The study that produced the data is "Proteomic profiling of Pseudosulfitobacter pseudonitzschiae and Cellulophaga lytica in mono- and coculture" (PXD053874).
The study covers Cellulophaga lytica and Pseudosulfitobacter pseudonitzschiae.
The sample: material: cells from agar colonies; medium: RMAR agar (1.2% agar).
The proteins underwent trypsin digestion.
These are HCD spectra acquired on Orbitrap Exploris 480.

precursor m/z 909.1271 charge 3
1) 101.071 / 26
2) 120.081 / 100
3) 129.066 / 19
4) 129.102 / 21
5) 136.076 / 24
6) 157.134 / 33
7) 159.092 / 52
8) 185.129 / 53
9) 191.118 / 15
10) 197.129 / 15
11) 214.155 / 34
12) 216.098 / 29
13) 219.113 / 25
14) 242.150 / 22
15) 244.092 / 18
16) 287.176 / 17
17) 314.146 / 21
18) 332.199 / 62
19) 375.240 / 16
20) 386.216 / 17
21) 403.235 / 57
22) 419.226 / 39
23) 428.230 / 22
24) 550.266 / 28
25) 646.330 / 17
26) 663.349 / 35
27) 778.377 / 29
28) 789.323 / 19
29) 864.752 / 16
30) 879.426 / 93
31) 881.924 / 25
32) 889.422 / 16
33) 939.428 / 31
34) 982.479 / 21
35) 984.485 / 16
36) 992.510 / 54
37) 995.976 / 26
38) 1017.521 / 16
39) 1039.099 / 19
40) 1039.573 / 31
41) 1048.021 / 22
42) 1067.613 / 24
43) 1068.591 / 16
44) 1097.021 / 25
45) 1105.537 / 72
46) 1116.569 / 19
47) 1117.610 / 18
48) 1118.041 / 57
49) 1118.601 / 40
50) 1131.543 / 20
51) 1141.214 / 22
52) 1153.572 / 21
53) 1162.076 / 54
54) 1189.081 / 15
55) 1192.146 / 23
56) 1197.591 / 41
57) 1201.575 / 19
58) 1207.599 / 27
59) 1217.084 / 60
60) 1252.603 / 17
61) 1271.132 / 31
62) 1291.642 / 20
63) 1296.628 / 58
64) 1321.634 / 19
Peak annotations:
419.226,y4+
550.266,y5+
663.349,y6+
778.377,y7+
879.426,y8+
992.510,y9+
1207.599,y11+
1321.634,y12+
1048.021,y18++
1105.537,y19++
1162.076,y20++
1197.591,y21++
1271.132,y22++
185.129,b2+
332.199,b3+
403.235,b4+
1291.642,b11+
646.330,b11++
129.102,y1-H2O+
1097.021,y19-NH3++
1153.572,y20-NH3++
1189.081,y21-NH3++
157.134,a2+
375.240,a4+
191.118,AF-CO internal
214.155,QI-CO internal
216.098,SQ internal
219.113,AF internal
242.150,QI internal
244.092,DQ internal
101.071,imm. Q
120.081,imm. F
Assignment: LAFAIDQDRFNLNSQITDLMGNTK
Probability correct: 0.99
Other contenders: none in contention
Molecular formula: C118H189N33O39S
Mass error: +2.0 ppm
Explained intensity: 59%
Backbone bonds with an ion: 14 of 23
Protein match: Putative outer membrane protein (Celly_1932, F0RD54)
Location: 363-386
Species: Cellulophaga lytica